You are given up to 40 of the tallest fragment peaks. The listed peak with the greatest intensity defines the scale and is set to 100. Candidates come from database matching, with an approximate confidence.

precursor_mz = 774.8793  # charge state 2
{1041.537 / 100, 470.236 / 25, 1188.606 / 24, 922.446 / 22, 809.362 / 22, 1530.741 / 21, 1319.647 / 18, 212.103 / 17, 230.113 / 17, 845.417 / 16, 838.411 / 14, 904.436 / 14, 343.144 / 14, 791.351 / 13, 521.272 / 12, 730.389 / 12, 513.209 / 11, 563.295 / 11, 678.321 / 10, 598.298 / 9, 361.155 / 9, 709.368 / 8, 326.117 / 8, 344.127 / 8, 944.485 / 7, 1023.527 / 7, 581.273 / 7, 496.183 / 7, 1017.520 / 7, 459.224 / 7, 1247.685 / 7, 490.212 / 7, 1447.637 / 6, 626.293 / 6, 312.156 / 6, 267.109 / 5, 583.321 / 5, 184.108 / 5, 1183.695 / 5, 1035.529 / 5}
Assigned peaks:
b2-H2O: 212.103
b2: 230.113
int(HE): 267.109
int(PVD): 312.156
b3-H2O: 343.144
b3-NH3: 344.127
b3: 361.155
int(FPVD): 459.224
y4: 470.236
b4-H2O: 490.212
y9²⁺: 521.272
y5: 583.321
int(PVDFIH): 709.368
y6: 730.389
y7: 845.417
y8: 944.485
y9-H2O: 1023.527
y9: 1041.537
y10: 1188.606
y11: 1319.647
Candidate peptides:
- QTMFPVDFIHEGK, firm, 99%
Mods: none
Monoisotopic mass: 1547.7442 Da
Error: -0.1 ppm
Matched intensity: 61%
Bonds covered: 8 of 12
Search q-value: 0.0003
Source protein: Acetyl-CoA carboxylase (ACC1, Q00955)
Observed mass: 1547.744 Da
Termini: one end was not made by the enzyme

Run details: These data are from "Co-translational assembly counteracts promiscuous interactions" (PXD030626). Source species: Saccharomyces cerevisiae. The study asks whether structural motifs in yeast nucleoporins drive co-translational assembly of nuclear pore subcomplexes. Quantitative mass spectrometry of StrepII-tagged Nsp1 pull-downs compared complex composition between Nup57 wild-type and Nup57 mutant strains (alpha-beta domain deletion and CCS1 chimeras with Nup82). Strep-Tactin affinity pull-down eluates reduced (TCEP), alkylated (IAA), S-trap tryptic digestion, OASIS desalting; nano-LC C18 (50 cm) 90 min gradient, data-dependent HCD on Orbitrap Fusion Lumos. Sample details: material: affinity pull-down eluate. Proteins were cut into peptides with trypsin. These spectra were measured on Orbitrap Fusion Lumos. Processing: isotope clusters collapsed and converted to charge 1; other peaks left as measured.